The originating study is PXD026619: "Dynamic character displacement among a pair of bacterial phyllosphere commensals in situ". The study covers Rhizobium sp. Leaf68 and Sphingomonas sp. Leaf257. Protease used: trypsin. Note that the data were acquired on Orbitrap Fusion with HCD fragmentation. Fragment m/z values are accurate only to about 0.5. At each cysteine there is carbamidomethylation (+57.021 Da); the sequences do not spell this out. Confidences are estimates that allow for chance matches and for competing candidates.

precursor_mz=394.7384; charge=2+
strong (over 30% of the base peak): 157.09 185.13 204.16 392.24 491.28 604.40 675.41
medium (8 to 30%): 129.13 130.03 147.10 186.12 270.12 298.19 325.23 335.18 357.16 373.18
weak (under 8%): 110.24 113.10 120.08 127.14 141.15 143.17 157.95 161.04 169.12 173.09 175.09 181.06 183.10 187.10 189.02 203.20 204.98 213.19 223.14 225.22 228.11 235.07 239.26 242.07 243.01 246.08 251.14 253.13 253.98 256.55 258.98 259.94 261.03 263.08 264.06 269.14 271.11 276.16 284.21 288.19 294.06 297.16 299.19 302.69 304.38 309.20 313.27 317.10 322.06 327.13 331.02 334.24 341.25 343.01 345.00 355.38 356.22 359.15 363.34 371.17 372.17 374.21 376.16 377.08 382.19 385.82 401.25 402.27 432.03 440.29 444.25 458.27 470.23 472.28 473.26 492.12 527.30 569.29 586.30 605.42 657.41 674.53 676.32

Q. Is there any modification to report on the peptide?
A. Negative.

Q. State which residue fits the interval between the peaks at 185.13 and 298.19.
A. The match is leucine or isoleucine (L/I): gap 113.06, residue mass 113.08.

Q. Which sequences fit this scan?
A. LALVGMGK
Match confidence: almost certain, 99%

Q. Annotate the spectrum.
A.
* 147.10 = y1+
* 204.16 = y2+
* 335.18 = y3+
* 392.24 = y4+
* 491.28 = y5+
* 604.40 = y6+
* 675.41 = y7+
* 185.13 = b2+
* 298.19 = b3+
* 129.13 = y1-H2O+
* 157.09 = a2+
* 270.12 = a3+
* 492.12 = y5+ isotope
* 605.42 = y6+ isotope
* 676.32 = y7+ isotope